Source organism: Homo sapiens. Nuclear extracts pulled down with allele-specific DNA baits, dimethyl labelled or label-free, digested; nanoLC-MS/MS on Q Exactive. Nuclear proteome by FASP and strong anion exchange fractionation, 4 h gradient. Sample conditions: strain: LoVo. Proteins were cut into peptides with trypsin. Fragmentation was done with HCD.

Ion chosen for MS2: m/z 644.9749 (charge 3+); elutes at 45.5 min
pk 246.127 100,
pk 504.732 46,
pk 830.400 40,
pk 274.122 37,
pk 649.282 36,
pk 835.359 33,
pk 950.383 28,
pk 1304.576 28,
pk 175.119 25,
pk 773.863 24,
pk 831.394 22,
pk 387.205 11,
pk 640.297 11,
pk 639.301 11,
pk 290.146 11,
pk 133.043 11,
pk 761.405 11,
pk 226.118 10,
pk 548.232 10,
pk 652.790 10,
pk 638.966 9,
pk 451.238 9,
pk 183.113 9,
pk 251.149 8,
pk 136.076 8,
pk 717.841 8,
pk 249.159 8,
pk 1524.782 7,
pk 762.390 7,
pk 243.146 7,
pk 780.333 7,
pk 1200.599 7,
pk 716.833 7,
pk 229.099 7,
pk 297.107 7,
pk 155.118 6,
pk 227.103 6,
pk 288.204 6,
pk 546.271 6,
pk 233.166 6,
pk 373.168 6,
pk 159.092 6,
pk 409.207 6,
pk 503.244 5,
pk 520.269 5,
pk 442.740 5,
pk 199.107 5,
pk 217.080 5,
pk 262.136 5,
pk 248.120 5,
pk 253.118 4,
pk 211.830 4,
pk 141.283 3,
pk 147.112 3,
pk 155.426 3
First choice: C(+57.02)LLNKPEKDWTEEDR
P(correct): 0.99
Chemical formula: C82H129N23O29S
Monoisotopic mass: 1931.9047 Da
Organism: Homo sapiens
Neutral mass: 1931.903 Da
Order not fixed by the main ion series: C1-L2, P6-K8
Marked peaks: 133.043 is a1+ | 159.092 is imm. W | 175.119 is y1+ | 199.107 is PE-CO internal | 227.103 is PE internal | 243.146 is NK internal | 246.127 is a2+ | 274.122 is b2+ | 290.146 is y2+ | 387.205 is b3+ | 548.232 is y4+ | 638.966 is precursor-H2O+++ | 639.301 is precursor-NH3+++ | 649.282 is y5+ | 652.790 is y10++ | 716.833 is y11++ | 773.863 is y12++ | 830.400 is y13++ | 835.359 is y6+ | 950.383 is y7+ | 1304.576 is y10+